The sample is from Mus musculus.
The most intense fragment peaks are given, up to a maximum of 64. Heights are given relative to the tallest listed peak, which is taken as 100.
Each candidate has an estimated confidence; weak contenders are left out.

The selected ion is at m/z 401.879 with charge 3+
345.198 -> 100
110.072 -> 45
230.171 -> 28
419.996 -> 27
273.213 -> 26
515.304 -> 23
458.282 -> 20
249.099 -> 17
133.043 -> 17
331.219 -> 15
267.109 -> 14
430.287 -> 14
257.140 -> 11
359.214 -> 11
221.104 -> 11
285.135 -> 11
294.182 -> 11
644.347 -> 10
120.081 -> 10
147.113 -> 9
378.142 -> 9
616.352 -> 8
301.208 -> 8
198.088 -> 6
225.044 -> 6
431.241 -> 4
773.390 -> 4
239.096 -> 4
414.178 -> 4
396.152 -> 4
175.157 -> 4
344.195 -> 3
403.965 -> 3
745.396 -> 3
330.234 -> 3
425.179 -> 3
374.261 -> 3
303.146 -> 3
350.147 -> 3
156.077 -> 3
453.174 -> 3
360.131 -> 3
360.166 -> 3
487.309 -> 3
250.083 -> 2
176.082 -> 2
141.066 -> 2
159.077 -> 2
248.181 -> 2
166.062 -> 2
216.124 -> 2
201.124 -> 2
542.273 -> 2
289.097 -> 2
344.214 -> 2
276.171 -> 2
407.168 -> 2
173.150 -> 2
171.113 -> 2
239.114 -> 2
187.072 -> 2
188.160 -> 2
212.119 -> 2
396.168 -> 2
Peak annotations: no assignments
Candidate peptides: none found
Neutral mass: 1202.615 Da